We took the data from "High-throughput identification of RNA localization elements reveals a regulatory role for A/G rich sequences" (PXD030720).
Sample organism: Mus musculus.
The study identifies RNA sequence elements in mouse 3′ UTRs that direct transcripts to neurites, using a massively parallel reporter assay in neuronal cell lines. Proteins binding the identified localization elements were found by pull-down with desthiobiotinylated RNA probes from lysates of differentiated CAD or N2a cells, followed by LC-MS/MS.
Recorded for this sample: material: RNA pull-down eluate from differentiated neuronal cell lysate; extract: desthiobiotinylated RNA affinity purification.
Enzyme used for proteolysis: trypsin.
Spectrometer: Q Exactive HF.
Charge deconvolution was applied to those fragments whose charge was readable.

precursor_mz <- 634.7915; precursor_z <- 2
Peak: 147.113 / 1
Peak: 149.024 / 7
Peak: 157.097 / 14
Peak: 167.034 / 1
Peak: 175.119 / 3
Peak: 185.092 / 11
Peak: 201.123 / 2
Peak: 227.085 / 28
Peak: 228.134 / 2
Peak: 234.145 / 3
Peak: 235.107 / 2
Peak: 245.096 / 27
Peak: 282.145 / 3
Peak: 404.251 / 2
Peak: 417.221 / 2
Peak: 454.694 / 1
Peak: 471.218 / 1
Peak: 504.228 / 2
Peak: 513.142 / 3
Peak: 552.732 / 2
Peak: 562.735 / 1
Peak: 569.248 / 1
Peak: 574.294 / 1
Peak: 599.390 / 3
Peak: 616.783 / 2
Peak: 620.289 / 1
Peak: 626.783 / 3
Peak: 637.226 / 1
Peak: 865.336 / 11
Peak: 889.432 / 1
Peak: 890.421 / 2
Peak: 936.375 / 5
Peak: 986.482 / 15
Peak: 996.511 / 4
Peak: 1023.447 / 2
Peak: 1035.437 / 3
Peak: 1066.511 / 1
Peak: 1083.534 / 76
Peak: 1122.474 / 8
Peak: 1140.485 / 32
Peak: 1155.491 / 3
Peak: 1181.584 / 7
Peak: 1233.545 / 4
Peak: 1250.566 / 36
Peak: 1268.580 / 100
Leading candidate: LNQDQLDAVSK plus a calcium ion in place of two protons (+37.947 Da), site not determined
Est. probability: 40%
Other contenders: nothing close
Annotated peaks:
Peak: 147.113 / 1 = y1+
Peak: 149.024 / 7 = unknown
Peak: 157.097 / 14 = unknown
Peak: 167.034 / 1 = unknown
Peak: 175.119 / 3 = unknown
Peak: 185.092 / 11 = unknown
Peak: 201.123 / 2 = unknown
Peak: 227.085 / 28 = unknown
Peak: 228.134 / 2 = b2+
Peak: 234.145 / 3 = y2+
Peak: 235.107 / 2 = unknown
Peak: 245.096 / 27 = unknown
Peak: 282.145 / 3 = unknown
Peak: 404.251 / 2 = y4+
Peak: 417.221 / 2 = unknown
Peak: 454.694 / 1 = unknown
Peak: 471.218 / 1 = unknown
Peak: 504.228 / 2 = unknown
Peak: 513.142 / 3 = unknown
Peak: 552.732 / 2 = unknown
Peak: 562.735 / 1 = unknown
Peak: 569.248 / 1 = y10-H2O++
Peak: 574.294 / 1 = unknown
Peak: 599.390 / 3 = unknown
Peak: 616.783 / 2 = unknown
Peak: 620.289 / 1 = unknown
Peak: 626.783 / 3 = unknown
Peak: 637.226 / 1 = b5+
Peak: 865.336 / 11 = b7+
Peak: 889.432 / 1 = unknown
Peak: 890.421 / 2 = unknown
Peak: 936.375 / 5 = b8+
Peak: 986.482 / 15 = unknown
Peak: 996.511 / 4 = unknown
Peak: 1023.447 / 2 = y9-H2O+
Peak: 1035.437 / 3 = b9+
Peak: 1066.511 / 1 = unknown
Peak: 1083.534 / 76 = unknown
Peak: 1122.474 / 8 = b10+
Peak: 1140.485 / 32 = unknown
Peak: 1155.491 / 3 = y10+
Peak: 1181.584 / 7 = unknown
Peak: 1233.545 / 4 = unknown
Peak: 1250.566 / 36 = unknown
Peak: 1268.580 / 100 = parent+